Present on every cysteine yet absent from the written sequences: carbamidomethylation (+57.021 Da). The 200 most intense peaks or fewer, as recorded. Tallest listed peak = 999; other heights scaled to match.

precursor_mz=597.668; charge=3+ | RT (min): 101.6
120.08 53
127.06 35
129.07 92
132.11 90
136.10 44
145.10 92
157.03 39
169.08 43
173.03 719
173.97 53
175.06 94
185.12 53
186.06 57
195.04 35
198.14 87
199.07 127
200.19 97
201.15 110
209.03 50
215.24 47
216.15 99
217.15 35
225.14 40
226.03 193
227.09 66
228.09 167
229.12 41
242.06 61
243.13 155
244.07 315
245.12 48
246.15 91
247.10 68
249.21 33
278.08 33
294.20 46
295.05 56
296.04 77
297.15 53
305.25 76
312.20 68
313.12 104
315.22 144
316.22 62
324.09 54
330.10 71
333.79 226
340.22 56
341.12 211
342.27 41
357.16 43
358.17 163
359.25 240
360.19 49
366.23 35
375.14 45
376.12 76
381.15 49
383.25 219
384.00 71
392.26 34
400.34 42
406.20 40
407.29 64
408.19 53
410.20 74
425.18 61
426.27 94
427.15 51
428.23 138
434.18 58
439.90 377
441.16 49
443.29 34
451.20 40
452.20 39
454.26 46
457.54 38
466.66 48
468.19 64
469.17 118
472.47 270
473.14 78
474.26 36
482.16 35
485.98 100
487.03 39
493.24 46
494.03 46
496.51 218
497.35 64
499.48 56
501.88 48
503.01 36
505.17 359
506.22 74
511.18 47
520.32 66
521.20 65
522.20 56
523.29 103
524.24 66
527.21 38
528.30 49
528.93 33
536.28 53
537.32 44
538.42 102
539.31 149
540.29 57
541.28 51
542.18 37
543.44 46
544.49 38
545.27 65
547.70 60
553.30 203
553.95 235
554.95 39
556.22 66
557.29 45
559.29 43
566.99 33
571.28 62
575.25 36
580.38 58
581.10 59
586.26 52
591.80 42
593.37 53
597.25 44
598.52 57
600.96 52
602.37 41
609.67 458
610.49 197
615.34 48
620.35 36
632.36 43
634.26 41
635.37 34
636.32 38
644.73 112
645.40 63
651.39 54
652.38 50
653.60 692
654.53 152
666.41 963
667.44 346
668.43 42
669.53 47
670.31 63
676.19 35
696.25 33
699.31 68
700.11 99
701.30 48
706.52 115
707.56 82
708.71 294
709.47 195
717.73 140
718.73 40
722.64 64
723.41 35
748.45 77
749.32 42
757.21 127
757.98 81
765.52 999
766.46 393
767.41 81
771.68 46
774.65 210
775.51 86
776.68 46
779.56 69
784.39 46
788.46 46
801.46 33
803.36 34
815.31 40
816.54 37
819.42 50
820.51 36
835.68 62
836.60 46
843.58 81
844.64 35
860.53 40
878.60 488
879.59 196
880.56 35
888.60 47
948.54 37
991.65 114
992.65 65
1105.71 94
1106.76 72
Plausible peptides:
1) DGANQSLNLLVGHLLAR 99%
Mods: none
Theoretical neutral mass: 1789.9799 Da
Share of listed intensity explained: 45%
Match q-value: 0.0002
Precursor neutral mass: 1789.982 Da
Residues whose order the peaks leave open: D1-G2, G12-H13
Identified fragments: [(175.06, "y1+"), (246.15, "y2+"), (359.25, "y3+"), (472.47, "y4+"), (666.41, "y6+"), (333.79, "y6++"), (765.52, "y7+"), (383.25, "y7++"), (878.60, "y8+"), (439.90, "y8++"), (991.65, "y9+"), (496.51, "y9++"), (1105.71, "y10+"), (609.67, "y11++"), (653.60, "y12++"), (717.73, "y13++"), (774.65, "y14++"), (173.03, "b2+"), (244.07, "b3+"), (358.17, "b4+"), (226.03, "b3-H2O+"), (341.12, "b4-NH3+"), (469.17, "b5-NH3+"), (145.10, "a2+"), (216.15, "a3+"), (360.19, "y3+ 13C"), (667.44, "y6+ 13C"), (766.46, "y7+ 13C"), (879.59, "y8+ 13C"), (992.65, "y9+ 13C"), (1106.76, "y10+ 13C")]

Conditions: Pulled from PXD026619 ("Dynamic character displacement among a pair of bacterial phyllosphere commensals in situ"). The study's record names Rhizobium sp. Leaf68 and Sphingomonas sp. Leaf257. The protease used was trypsin. Run on Orbitrap Fusion, fragmented with HCD. The fragment scans are low resolution (about ±0.5 m/z).